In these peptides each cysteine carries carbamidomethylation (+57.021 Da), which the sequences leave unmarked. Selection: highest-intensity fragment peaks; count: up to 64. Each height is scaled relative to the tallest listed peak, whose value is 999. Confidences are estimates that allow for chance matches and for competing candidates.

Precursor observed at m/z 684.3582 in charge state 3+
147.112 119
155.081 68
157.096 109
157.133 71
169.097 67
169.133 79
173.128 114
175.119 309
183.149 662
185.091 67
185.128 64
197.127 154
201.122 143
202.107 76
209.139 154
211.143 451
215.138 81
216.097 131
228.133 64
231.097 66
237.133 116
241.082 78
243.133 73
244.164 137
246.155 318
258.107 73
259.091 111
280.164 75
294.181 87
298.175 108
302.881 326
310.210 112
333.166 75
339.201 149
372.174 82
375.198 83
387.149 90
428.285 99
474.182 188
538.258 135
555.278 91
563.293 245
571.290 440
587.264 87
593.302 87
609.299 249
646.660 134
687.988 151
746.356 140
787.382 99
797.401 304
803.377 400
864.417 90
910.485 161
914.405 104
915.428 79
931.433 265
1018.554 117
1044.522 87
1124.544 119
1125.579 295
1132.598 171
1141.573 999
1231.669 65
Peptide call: IPLSQEEIPLQGH(+15.99)AFEAR
Est. probability: 35%
Could also be: none of these [65%]
Observed mass: 2050.053 Da
Annotation:
1141.573	y10
183.149	a2
211.143	b2
571.290	y10(2+)
803.377	y7
246.155	y2
175.119	y1
797.401	b7
931.433	y8
474.182	int(SQEE)
910.485	b8
339.201	int(PLQ)
201.122	int(LS)
746.356	y6
646.660	y17(3+)
216.097	int(SQ)
1124.544	y10-NH3
173.128	int(LS-CO)
259.091	int(EE)
298.175	int(PLS)
914.405	y8-NH3
555.278	int(PLSQE)
864.417	y15(2+)
387.149	int(QEE)
593.302	y5
1044.522	y9
375.198	y3
372.174	int(EEI)
215.138	int(EI-CO)
241.082	int(EE-H2O)
280.164	int(PLS-H2O)
258.107	int(QE)
243.133	int(EI)
231.097	int(EE-CO)

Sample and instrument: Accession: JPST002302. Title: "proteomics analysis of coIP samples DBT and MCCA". The sample analysed here came from Mus musculus. The sample: genotype: wild type; treatment: anti-MCCA antibody pull-down. The sample was digested using trypsin. Spectra were recorded on Q Exactive using HCD fragmentation.